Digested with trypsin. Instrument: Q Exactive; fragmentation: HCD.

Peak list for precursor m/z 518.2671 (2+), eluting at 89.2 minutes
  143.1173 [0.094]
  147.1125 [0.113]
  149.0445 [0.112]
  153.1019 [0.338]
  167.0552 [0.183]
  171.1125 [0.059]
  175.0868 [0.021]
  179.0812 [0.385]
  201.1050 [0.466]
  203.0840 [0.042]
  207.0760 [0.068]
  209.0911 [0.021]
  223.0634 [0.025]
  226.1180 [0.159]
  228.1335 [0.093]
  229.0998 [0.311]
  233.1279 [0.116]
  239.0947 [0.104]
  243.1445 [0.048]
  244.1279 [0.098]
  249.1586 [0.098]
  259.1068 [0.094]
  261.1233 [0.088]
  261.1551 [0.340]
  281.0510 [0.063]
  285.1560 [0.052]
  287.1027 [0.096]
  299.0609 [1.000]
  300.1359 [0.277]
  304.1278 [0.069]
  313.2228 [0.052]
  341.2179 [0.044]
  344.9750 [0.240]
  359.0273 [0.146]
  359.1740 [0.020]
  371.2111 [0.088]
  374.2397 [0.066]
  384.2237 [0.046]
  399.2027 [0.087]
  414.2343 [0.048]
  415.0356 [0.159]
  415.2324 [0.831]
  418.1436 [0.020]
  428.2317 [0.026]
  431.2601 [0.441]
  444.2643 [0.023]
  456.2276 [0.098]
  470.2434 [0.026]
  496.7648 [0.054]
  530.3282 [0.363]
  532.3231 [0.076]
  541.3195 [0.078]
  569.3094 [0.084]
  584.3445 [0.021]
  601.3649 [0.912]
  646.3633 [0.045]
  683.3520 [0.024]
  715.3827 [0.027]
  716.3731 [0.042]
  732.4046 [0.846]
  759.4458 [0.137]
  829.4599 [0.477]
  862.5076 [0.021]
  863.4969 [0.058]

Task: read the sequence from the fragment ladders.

The 2+ precursor at m/z 518.2671 corresponds to a neutral mass of 1034.520 Da.

y series, C-terminal residue first, counted from water plus a proton (19.018):
y1 147.1125: +128.0947 = K
y2 261.1551: +114.0426 = N
y3 374.2397: +113.0846 = L/I
y4 431.2601: +57.0204 = G
y5 530.3282: +99.0681 = V
y6 601.3649: +71.0367 = A
y7 732.4046: +131.0397 = M
y8 829.4599: +97.0553 = P
From: last y ion; to: whole peptide (MH+); difference: 206.07 = Y with the terminal +43.01

Here is the b series, read from the N-terminus and starting from a proton (1.007):
b1 207.0760: +206.0687 = Y with the terminal +43.01
b2 304.1278: +97.0518 = P

With a calculated mass of 1034.522 Da, [Carbamyl]-YPMAVGLNK is the matched peptide. Note that the steps do not separate L from I.

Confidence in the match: high, 85%
Annotation: 143.1173 [int AV-CO], 147.1125 [y1], 171.1125 [int AV], 179.0812 [a1], 201.1050 [int PM-CO], 203.0840 [int MA], 207.0760 [b1], 228.1335 [int LN], 229.0998 [int PM], 243.1445 [y2-H2O], 244.1279 [y2-NH3], 261.1551 [y2], 285.1560 [int GLN], 300.1359 [int PMA], 304.1278 [b2], 341.2179 [int AVGL], 359.1740 [int MAVG], 374.2397 [y3], 384.2237 [int VGLN], 399.2027 [int PMAV], 414.2343 [y4-NH3], 415.2324 [y8++], 431.2601 [y4], 456.2276 [int PMAVG], 530.3282 [y5], 569.3094 [int PMAVGL], 584.3445 [y6-NH3], 601.3649 [y6], 715.3827 [y7-NH3], 732.4046 [y7], 829.4599 [y8]